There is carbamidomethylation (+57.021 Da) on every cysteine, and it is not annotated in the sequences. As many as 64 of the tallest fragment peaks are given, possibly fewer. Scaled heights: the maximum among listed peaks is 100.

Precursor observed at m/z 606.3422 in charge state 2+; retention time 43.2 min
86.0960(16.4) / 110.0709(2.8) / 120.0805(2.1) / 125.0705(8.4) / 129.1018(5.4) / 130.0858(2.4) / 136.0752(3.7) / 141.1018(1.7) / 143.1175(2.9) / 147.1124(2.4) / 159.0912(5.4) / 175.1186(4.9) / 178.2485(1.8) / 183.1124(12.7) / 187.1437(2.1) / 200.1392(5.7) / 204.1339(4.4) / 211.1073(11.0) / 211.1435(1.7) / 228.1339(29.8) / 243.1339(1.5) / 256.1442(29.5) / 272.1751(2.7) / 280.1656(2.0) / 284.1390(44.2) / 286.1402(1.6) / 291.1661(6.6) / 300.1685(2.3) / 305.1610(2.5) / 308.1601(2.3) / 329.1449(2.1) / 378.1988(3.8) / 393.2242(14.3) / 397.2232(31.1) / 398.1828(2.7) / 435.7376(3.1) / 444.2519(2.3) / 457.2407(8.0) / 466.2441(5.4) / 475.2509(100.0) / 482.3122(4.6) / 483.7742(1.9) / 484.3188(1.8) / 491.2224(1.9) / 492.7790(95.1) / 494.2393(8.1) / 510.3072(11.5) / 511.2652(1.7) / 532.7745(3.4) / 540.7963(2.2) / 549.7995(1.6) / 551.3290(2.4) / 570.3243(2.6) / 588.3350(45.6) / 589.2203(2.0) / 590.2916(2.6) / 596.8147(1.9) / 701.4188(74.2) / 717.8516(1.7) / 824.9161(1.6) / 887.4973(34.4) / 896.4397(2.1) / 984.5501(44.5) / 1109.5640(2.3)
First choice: LNPWLLPSSGK
Match probability: 99%
Chemical formula: C57H90N14O15; Explained intensity: 87%; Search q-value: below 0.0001; Precursor neutral mass: 1210.670 Da; Order taken from the database: none
Peak identities: y5 475.2509, y9^2+ 492.7790, y7 701.4188, y6 588.3350, y9 984.5501, internal PW 284.1390, y8 887.4973, internal PWL 397.2232, b2 228.1339, internal PW-CO 256.1442, L/I immonium 86.0960, internal PWLL 510.3072, b2-NH3 211.1073, b4-NH3 494.2393, y5-H2O 457.2407, y3 291.1661, a2 200.1392, W immonium 159.0912, y1-H2O 129.1018, y2 204.1339, y4 378.1988, y8-NH3^2+ 435.7376, internal WL-CO 272.1751, internal NPW 398.1828, y6-H2O 570.3243, y1 147.1124, y1-NH3 130.0858, internal WL 300.1685, y8^2+ 444.2519, b3-NH3 308.1601, y10-H2O^2+ 540.7963, internal PSSG 329.1449, y9-H2O^2+ 483.7742, internal LP 211.1435, b4 511.2652, y10^2+ 549.7995

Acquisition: The sample analysed here came from Prevotella intermedia ATCC 25611 = DSM 20706. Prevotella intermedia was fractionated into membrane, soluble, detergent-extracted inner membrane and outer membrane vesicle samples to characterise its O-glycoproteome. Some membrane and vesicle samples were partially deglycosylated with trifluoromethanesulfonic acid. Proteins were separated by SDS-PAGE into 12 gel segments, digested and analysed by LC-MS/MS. Sample details: strain: ATCC 25611. The proteins were cleaved with trypsin. Measurements were performed with Orbitrap Fusion Lumos as the instrument.